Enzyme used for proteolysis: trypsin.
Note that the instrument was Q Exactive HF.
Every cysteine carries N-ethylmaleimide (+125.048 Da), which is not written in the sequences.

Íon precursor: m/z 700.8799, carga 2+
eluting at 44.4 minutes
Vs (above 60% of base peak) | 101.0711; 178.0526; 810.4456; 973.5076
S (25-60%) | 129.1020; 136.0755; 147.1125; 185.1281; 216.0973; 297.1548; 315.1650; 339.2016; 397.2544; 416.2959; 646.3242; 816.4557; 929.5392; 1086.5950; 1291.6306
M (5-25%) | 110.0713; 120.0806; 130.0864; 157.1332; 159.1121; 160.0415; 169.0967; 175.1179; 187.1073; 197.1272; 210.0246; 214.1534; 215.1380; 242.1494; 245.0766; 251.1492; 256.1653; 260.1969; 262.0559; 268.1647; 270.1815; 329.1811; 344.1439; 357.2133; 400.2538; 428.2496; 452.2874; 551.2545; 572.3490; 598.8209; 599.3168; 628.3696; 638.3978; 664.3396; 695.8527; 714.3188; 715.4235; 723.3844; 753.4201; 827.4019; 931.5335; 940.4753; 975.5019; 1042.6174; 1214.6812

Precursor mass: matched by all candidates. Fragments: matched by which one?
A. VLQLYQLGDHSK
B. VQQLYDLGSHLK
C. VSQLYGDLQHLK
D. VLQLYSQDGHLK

The peptide is VSQLYGDLQHLK (C). Count of matched b and y ions: 1 for A, 3 for B, 11 for C and 3 for D.

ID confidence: 99%
Peak labels: 147.11 (y(1)) | 260.20 (y(2)) | 397.25 (y(3)) | 638.40 (y(5)) | 753.42 (y(6)) | 810.45 (y(7)) | 973.51 (y(8)) | 1086.60 (y(9)) | 187.11 (b(2)) | 315.17 (b(3)) | 428.25 (b(4)) | 129.10 (y(1)-H2O) | 130.09 (y(1)-NH3) | 598.82 (y(10)-H2O^2) | 599.32 (y(10)-NH3^2) | 169.10 (b(2)-H2O) | 297.15 (b(3)-H2O) | 159.11 (a(2)) | 400.25 (a(4)) | 329.18 (SQL internal) | 101.07 (imm. Q) | 110.07 (imm. H) | 136.08 (imm. Y)